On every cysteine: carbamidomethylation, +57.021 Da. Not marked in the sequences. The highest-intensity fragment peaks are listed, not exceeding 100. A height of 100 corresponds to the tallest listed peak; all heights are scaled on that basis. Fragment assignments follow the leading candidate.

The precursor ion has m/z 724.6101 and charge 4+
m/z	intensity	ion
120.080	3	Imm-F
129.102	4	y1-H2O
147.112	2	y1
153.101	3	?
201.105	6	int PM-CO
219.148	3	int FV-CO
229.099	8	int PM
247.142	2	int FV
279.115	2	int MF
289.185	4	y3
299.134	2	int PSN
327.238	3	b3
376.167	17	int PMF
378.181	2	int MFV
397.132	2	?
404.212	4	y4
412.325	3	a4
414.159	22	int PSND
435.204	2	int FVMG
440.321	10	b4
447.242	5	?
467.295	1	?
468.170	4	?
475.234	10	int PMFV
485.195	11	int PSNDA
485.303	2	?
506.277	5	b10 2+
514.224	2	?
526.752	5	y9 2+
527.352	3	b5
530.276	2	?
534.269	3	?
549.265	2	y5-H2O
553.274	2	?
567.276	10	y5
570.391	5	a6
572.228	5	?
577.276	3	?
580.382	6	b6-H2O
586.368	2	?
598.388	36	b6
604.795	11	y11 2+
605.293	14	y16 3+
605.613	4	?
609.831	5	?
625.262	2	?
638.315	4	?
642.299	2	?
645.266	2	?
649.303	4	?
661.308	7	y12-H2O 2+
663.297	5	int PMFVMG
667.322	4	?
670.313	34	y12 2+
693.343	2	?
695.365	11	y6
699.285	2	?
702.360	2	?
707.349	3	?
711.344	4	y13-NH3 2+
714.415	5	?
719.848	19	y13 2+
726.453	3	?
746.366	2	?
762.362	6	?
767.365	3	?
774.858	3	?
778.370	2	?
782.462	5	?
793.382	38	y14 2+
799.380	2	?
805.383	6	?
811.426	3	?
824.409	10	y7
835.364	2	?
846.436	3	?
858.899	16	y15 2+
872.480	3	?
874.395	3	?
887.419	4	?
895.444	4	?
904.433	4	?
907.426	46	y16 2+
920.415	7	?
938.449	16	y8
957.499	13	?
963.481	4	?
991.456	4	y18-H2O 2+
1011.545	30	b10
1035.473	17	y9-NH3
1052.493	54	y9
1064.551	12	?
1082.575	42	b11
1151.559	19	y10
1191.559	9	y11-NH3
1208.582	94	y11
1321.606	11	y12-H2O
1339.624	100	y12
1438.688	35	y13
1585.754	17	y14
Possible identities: {"KVVISAPSNDAPMFVMGVNNEKYDAAK": "99%"}
Mass error: -6.7 ppm; Bond coverage: 20 of 26; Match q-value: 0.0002; Measured neutral mass: 2894.411 Da

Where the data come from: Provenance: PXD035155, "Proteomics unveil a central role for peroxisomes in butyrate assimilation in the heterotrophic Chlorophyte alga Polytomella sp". Source species: Polytomella sp. SAG 198.80. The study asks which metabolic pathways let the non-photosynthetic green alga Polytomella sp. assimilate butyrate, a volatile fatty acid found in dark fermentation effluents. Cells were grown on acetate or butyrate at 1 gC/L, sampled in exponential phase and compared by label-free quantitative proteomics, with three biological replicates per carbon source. enzyme=trypsin. Recorded on Q Exactive HF.